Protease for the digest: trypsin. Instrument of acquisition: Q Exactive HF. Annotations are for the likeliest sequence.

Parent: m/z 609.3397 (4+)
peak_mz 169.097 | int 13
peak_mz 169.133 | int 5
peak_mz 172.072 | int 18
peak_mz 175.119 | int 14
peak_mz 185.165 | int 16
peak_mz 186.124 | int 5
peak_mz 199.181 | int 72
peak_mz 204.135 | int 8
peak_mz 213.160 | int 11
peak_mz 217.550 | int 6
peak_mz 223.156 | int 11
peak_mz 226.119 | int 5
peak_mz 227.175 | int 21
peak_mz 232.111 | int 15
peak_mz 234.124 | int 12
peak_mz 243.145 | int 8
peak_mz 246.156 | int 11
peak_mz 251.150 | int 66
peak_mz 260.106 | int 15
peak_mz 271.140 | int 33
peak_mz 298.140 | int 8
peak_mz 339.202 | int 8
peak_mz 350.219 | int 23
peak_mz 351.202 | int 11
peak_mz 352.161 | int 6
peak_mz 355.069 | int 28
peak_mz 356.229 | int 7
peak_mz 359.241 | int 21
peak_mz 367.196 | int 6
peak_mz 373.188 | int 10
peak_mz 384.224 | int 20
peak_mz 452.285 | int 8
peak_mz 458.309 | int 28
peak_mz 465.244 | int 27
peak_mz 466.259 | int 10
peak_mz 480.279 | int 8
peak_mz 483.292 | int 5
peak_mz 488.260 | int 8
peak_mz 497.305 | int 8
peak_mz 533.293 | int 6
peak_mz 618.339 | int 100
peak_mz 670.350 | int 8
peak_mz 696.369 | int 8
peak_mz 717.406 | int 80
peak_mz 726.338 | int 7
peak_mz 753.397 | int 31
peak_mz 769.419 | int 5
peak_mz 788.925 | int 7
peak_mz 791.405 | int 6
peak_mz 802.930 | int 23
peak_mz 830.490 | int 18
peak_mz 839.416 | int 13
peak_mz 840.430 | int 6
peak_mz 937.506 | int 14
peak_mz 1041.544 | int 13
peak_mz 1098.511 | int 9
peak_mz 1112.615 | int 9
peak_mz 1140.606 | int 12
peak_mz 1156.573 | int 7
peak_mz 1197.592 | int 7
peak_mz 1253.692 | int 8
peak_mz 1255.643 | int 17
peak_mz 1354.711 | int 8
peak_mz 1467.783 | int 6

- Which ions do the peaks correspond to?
  y1 (175.119), y2 (246.156), y3 (359.241), y4 (458.309), y5 (618.339), y6 (717.406), y7 (830.490), b2 (251.150), b3 (350.219), b4 (465.244), b12++ (696.369), b13++ (753.397), b14++ (802.930), a2 (223.156), internal-GN (172.072), internal-VL-CO (185.165), internal-LL-CO (199.181), internal-VL (213.160), internal-LL (227.175), internal-VC(cam)-CO (232.111), internal-VC(cam) (260.106), internal-GNV (271.140), internal-HVD (352.161), internal-LVC(cam) (373.188), internal-LGNV (384.224)

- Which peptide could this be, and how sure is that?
  LHVDPENFRLLGNVLVC(cam)VLAR
Posterior probability: 0.99